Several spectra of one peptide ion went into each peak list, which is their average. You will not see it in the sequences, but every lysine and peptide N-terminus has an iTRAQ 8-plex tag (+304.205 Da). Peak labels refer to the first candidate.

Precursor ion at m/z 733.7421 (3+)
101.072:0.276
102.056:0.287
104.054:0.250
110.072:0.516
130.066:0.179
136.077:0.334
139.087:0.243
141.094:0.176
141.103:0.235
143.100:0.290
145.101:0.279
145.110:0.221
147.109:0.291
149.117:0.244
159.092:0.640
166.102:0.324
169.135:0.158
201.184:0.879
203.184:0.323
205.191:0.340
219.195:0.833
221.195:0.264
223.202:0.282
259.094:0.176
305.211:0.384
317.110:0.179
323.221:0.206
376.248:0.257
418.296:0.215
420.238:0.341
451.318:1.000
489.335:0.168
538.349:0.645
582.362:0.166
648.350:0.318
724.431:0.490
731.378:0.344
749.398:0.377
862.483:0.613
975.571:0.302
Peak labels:
  451.318 y1 +K
  538.349 y2 +S
  724.431 y3 +W
  420.238 b1 +D
  648.350 b3 +ID
  749.398 b4 +T
  862.483 b5 +L
  975.571 b6 +I
  317.110 SNN[Deamidated] internal
  159.092 imm W
  305.211 tag ion
Candidates, best first:
1. DIDTLISNN[Deamidated]ALWSK	60%
2. DIDTLISN[Deamidated]NALWSK	40%
Same sequence; the site is what is uncertain.
From protein: Carbonic anhydrase 2 (can, P61517); Position in protein: 3-16

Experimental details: The material is from Escherichia coli. Fragmentation mode: HCD.